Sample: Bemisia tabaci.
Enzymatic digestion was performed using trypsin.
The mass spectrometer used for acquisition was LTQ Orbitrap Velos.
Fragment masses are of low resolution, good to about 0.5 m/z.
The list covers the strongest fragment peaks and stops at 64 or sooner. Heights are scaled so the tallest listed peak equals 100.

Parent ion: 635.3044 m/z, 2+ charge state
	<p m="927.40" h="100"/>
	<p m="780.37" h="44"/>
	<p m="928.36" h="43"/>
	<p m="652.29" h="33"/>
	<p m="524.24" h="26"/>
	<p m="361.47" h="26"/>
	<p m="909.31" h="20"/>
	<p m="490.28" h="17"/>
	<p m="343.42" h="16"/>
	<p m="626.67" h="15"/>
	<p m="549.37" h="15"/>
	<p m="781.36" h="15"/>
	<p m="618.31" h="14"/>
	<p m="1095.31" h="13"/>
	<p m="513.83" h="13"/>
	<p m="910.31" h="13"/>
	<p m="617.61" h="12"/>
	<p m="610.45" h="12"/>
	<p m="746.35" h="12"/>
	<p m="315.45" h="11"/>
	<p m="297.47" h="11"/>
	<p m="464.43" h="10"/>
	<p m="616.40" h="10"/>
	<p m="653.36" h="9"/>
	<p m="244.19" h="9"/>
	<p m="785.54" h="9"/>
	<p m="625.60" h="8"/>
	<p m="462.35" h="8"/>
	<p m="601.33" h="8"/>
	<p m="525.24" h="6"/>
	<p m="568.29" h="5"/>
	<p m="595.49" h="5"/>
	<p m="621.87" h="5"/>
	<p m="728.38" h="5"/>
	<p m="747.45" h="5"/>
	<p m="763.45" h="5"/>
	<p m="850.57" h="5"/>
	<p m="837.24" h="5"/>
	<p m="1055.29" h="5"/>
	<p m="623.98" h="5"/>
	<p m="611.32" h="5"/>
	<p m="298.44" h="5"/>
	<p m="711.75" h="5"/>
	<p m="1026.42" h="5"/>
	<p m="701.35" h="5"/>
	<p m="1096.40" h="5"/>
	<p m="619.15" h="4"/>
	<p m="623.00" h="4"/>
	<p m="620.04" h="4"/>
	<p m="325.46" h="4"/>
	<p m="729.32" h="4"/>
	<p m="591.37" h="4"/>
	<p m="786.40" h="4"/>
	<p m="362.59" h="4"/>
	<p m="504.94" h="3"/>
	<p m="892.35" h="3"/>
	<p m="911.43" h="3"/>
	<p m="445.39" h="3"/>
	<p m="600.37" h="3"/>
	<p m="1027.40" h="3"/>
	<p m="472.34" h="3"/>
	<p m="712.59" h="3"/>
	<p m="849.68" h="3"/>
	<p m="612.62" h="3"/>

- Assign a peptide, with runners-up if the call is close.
  GDAVFQQYWR
Estimated confidence: 0.99

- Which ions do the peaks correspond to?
  y3 524.24; y4 652.29; y5 780.37; y6 927.40; y6^2 464.43; y7 1026.42; y7^2 513.83; y8^2 549.37; b3 244.19; b5 490.28; b6 618.31; b7 746.35; b8 909.31; y5-NH3 763.45; b5-H2O 472.34; b6-H2O 600.37; b6-NH3 601.33; b7-H2O 728.38; b8-NH3 892.35; y3 M+1 525.24; b6 M+1 619.15; y4 M+1 653.36; b7 M+1 747.45; y5 M+1 781.36; b8 M+1 910.31; y6 M+1 928.36; y7 M+1 1027.40

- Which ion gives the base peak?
  m/z 927.40 represents y6, namely the last 6 residues (FQQYWR), charge 1+.

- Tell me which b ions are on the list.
  b3, b5, b6, b7 and b8.

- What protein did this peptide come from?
  Uncharacterized protein (BEMITA_LOCUS8825, A0A9P0AC85), residues 485 to 494.

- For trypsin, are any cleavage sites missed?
  Zero.